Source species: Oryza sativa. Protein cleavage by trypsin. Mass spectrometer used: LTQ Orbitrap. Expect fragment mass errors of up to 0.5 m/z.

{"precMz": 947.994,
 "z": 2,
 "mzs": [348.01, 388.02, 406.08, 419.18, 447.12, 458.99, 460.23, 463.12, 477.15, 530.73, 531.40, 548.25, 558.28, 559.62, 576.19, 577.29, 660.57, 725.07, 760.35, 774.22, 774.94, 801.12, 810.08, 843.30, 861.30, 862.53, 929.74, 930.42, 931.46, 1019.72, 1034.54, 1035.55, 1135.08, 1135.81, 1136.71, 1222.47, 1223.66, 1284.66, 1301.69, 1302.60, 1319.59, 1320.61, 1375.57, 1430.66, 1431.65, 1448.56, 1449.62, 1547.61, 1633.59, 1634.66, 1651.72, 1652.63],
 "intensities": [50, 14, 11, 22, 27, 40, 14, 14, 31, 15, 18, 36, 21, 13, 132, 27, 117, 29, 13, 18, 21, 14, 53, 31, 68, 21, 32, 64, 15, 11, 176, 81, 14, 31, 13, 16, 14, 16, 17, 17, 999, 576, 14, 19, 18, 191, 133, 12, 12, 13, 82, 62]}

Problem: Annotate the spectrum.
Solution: 1319.59 is y12; 1320.61 is y12 isotope; 1448.56 is y13; 1034.54 is y9; 1449.62 is y13 isotope; 576.19 is b5; 660.57 is y12++ or y6; 1651.72 is b15; 1035.55 is y9 isotope; 861.30 is b8; 930.42 is a9; 1652.63 is b15 isotope; 810.08 is y15++; 348.01 is b3; 548.25 is a5; 843.30 is b8-H2O; 725.07 is y13++; 447.12 is b4; 577.29 is b5 isotope; 419.18 is a4; 558.28 is b5-H2O

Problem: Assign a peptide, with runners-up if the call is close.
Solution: {"YLAVEPSTPYNTTTLPK": "99%"}

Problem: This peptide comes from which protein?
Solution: Glucose-6-phosphate isomerase, cytosolic A (Os03g0776000, P42862), residues 550 to 566 (other genes whose proteins hold it: 1).

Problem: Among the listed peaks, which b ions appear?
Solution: b3, b4, b5, b8 and b15.

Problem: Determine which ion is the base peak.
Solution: The signal at m/z 1319.59 is annotated y12: the last 12 residues (PSTPYNTTTLPK), charge 1+.